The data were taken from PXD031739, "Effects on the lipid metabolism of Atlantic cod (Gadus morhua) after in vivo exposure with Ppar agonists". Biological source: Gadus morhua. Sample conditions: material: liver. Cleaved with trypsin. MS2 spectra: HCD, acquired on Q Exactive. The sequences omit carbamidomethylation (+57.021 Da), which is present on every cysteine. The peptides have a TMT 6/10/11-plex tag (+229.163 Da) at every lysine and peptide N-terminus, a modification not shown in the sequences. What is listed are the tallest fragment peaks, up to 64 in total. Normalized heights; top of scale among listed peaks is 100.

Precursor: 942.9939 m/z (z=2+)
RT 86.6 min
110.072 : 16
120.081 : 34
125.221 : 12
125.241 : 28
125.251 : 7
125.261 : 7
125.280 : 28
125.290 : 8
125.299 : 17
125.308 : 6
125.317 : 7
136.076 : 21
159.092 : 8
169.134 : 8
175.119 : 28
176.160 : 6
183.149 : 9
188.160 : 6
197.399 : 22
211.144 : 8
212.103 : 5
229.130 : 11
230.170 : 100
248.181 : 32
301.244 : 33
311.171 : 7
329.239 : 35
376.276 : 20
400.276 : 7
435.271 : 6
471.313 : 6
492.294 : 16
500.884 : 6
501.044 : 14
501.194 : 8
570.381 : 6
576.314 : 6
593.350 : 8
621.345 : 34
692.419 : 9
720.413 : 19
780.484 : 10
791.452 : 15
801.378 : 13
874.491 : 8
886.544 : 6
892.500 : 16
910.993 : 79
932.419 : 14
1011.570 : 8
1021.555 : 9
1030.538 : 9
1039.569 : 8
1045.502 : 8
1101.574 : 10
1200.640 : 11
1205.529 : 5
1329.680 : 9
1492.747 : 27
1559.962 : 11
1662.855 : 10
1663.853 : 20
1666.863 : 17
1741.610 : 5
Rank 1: VYEVATFYTM[+15.9949]FLR [99%]
Chemical formula: C87[13C]4H134N17[15N]O23S | Calculated monoisotopic mass: 1883.9694 Da | Matched intensity: 53% | Bonds covered: 8 of 12 | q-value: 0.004 | Organism: Gadus morhua | Order not shown by the fragments: Y2-E3, Y8-M10, F11-L12
What each peak is:
110.072 : 16 <none>
120.081 : 34 <immonium F>
125.221 : 12 <none>
125.241 : 28 <none>
125.251 : 7 <none>
125.261 : 7 <none>
125.280 : 28 <none>
125.290 : 8 <none>
125.299 : 17 <none>
125.308 : 6 <none>
125.317 : 7 <none>
136.076 : 21 <immonium Y>
159.092 : 8 <none>
169.134 : 8 <none>
175.119 : 28 <y_1>
176.160 : 6 <none>
183.149 : 9 <none>
188.160 : 6 <none>
197.399 : 22 <none>
211.144 : 8 <none>
212.103 : 5 <none>
229.130 : 11 <none>
230.170 : 100 <intact tag>
248.181 : 32 <none>
301.244 : 33 <a_1>
311.171 : 7 <none>
329.239 : 35 <b_1>
376.276 : 20 <none>
400.276 : 7 <none>
435.271 : 6 <y_3>
471.313 : 6 <none>
492.294 : 16 <none>
500.884 : 6 <none>
501.044 : 14 <none>
501.194 : 8 <none>
570.381 : 6 <none>
576.314 : 6 <none>
593.350 : 8 <a_3>
621.345 : 34 <b_3>
692.419 : 9 <a_4>
720.413 : 19 <b_4>
780.484 : 10 <none>
791.452 : 15 <b_5>
801.378 : 13 <none>
874.491 : 8 <b_6-H2O>
886.544 : 6 <none>
892.500 : 16 <b_6>
910.993 : 79 <precursor-CH4SO++>
932.419 : 14 <none>
1011.570 : 8 <a_7>
1021.555 : 9 <b_7-H2O>
1030.538 : 9 <y_8-CH4SO>
1039.569 : 8 <b_7>
1045.502 : 8 <none>
1101.574 : 10 <y_9-CH4SO>
1200.640 : 11 <y_10-CH4SO>
1205.529 : 5 <none>
1329.680 : 9 <y_11-CH4SO>
1492.747 : 27 <y_12-CH4SO>
1559.962 : 11 <none>
1662.855 : 10 <none>
1663.853 : 20 <none>
1666.863 : 17 <none>
1741.610 : 5 <none>